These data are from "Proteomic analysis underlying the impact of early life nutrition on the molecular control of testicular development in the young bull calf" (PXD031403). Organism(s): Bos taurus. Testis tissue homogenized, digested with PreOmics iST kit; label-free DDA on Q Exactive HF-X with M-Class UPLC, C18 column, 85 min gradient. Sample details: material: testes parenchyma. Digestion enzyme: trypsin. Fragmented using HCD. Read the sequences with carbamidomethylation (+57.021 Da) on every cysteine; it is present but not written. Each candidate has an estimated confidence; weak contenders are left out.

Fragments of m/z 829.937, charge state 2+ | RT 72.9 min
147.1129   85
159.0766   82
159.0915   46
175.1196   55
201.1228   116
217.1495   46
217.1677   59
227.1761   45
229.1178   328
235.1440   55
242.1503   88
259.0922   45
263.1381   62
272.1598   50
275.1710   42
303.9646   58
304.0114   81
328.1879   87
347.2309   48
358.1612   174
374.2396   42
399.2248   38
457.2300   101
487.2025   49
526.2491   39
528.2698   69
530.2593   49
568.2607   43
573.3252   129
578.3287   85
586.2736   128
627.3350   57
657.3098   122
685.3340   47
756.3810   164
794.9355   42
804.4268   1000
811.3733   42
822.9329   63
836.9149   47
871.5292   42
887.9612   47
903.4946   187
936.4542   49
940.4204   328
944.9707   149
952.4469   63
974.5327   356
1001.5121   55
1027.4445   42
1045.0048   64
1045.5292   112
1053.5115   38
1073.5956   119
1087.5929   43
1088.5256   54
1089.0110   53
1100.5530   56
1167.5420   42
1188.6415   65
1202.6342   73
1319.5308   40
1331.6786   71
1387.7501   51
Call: VEVEEVAVPEGFVQK
Reliability: secure, 99%
Other possibilities: nothing close
Modified residues: none | Calculated mass: 1657.8563 Da | Bond coverage: 11 of 14 | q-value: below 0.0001 | Taxon: Bos taurus | Measured neutral mass: 1657.859 Da | Order taken from the database: V1-E2, P9-E10, G11-F12
Peak assignments: y1 147.1129, a2 201.1228, b2 229.1178, internal EE 259.0922, y2 275.1710, b3 328.1879, internal EVE 358.1612, y3 374.2396, internal EVAV 399.2248, b4 457.2300, internal EVEE 487.2025, internal PEGFV 530.2593, b5-H2O 568.2607, y5 578.3287, b5 586.2736, b6 685.3340, b7 756.3810, y7 804.4268, y8 903.4946, y9 974.5327, y10 1073.5956, y11 1202.6342, y12 1331.6786